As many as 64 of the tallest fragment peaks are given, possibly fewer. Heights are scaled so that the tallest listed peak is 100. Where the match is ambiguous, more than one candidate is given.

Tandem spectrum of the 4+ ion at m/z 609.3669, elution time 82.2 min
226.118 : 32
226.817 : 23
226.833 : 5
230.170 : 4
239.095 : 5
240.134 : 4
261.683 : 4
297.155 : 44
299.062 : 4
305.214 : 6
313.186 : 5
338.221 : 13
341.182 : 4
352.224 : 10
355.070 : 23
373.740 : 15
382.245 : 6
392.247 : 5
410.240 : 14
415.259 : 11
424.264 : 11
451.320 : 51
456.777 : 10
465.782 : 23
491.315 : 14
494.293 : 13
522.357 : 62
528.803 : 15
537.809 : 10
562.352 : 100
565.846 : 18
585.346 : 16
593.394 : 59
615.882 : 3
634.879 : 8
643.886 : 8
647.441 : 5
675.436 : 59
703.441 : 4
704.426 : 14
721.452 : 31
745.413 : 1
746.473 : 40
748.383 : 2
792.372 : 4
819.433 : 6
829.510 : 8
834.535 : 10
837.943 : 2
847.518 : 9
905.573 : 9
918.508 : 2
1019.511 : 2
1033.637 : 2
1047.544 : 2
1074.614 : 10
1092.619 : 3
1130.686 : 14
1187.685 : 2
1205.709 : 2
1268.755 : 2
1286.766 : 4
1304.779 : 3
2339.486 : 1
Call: [+304.2071]-SVAIATTGSLVPQALQAAK[+304.2071]
ID confidence: confident
Close rivals: -
Mods: a TMTpro tag on the N-terminus and a TMTpro tag on K19 | Formula: C96[13C]14H190N24[15N]4O32 | Calculated monoisotopic mass: 2433.4452 Da | Mass error: -2.8 ppm | Backbone bonds with an ion: 16 of 18 | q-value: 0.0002 | From protein: Transketolase-like pyrimidine-binding domain-containing protein (Bd3475, Q6MHR5) | Location: 550-568
Annotation:
226.12,PQ internal
261.68,y(2)^2
297.16,PQA internal
305.21,whole tag
313.19,QAL internal
392.25,b(1)
410.24,PQAL internal
451.32,y(1)
491.32,b(2)
522.36,y(2)
562.35,b(3)
565.85,y(8)^2
593.39,y(3)
647.44,a(4)
675.44,b(4)
703.44,y(4)-18
704.43,y(4)-17
721.45,y(4)
746.47,b(5)
829.51,b(6)-18
834.54,y(5)
847.52,b(6)
905.57,y(6)
1033.64,y(7)
1074.61,b(9)-18
1092.62,b(9)
1130.69,y(8)
1187.69,b(10)-18
1205.71,b(10)
1286.77,b(11)-18
1304.78,b(11)

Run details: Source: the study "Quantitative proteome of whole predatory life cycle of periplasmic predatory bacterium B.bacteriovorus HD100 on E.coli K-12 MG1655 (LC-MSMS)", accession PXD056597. Sample: Bdellovibrio bacteriovorus HD100. Recorded for this sample: strain: HD100 and K-12 MG1655; material: cell pellet; genotype: wild type; medium: Ca/HEPES buffer. Protease: trypsin. Instrument = Orbitrap Fusion Lumos.